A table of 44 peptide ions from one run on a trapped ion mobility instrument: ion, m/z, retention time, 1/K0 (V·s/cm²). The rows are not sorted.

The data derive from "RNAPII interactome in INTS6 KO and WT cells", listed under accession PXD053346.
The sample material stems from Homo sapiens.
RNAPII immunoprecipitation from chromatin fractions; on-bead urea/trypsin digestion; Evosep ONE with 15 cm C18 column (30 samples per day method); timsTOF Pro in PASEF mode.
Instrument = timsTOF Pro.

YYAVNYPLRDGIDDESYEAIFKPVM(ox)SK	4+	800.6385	33.3	0.984
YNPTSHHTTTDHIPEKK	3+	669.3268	6.6	0.835
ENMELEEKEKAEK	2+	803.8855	8.5	1.006
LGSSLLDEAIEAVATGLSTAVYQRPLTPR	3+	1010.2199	42.9	1.212
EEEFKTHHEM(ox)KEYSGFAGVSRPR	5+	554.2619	12.3	0.851
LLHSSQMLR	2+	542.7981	13.0	0.875
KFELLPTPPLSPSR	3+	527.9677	30.6	0.782
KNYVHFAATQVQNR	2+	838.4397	13.9	1.046
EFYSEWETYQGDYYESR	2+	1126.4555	31.2	1.166
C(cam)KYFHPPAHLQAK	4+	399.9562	12.0	0.738
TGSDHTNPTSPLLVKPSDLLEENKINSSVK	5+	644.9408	27.9	0.948
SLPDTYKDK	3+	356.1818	9.5	0.706
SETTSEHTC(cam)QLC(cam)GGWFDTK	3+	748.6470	23.6	0.882
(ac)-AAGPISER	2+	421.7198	15.5	0.774
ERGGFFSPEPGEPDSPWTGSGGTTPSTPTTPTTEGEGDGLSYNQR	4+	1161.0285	30.0	0.982
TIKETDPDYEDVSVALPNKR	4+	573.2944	20.5	0.841
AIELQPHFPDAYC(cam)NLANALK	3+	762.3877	35.3	0.890
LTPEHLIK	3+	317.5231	14.8	0.699
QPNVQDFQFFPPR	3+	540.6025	33.3	0.791
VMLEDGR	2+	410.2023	12.0	0.735
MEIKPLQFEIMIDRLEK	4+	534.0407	38.2	0.831
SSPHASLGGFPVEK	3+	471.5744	18.5	0.756
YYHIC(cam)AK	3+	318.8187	10.5	0.684
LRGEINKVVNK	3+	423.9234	9.3	0.732
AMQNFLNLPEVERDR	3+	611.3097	30.1	0.876
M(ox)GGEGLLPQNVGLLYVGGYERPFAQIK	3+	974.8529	39.7	1.142
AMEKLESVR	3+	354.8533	11.5	0.738
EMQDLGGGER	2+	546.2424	11.2	0.811
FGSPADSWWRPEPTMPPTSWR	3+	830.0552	34.4	0.920
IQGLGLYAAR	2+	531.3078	23.9	0.845
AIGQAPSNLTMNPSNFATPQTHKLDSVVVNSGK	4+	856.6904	27.6	1.016
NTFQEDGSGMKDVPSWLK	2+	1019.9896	28.6	1.174
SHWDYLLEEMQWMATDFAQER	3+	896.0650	42.9	0.969
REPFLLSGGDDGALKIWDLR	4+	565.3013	36.4	0.831
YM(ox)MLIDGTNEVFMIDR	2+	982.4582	38.1	1.136
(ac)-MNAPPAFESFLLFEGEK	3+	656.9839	43.0	0.952
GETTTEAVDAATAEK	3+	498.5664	14.7	0.774
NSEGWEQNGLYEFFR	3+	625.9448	39.0	0.848
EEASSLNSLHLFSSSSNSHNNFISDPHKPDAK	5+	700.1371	23.8	0.925
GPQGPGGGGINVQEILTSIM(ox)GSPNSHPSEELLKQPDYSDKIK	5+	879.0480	36.8	1.034
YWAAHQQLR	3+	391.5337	12.6	0.772
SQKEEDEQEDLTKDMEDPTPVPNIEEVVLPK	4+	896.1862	33.8	0.899
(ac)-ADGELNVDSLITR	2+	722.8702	37.2	1.023
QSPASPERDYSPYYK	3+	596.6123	14.9	0.807